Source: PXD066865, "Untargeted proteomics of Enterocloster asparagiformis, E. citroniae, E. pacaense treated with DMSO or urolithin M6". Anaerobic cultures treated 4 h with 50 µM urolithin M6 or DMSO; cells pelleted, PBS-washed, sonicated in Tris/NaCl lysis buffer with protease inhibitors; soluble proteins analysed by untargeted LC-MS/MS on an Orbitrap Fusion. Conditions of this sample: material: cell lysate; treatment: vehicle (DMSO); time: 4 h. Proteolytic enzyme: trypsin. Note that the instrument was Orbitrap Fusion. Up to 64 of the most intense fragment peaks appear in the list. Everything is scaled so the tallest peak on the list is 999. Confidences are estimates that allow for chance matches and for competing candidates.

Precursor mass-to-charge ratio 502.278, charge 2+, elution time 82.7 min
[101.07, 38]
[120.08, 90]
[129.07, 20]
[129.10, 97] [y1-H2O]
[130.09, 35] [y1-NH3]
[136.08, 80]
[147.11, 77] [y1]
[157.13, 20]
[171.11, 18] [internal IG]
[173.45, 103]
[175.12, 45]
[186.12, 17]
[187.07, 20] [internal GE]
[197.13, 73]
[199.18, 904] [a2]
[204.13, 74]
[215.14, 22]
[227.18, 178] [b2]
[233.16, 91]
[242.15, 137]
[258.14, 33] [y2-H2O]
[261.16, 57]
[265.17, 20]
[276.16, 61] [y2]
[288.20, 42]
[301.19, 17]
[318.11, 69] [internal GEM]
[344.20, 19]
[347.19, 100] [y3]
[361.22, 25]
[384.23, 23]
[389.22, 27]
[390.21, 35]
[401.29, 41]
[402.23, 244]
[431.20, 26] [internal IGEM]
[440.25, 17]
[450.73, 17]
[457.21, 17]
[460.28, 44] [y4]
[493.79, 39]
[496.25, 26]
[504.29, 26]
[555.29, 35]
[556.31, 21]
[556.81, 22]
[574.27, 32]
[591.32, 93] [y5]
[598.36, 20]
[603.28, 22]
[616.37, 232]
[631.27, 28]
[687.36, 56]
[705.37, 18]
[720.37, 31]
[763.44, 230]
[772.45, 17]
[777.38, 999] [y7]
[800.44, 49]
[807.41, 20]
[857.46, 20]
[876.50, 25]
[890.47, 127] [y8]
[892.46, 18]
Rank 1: LIGEMLAEK, probability 99%
Mods: none | Intensity explained: 55% | Cleavages seen: 7 of 8 | Measured neutral mass: 1002.541 Da | Order not shown by the fragments: G3-E4
Likely also present: GALFITPGTK (2+, m/z 502.79): b2 (129.07); b3 (242.15); b4 (389.22); y4 (402.23); y6 (616.37); y7 (763.44)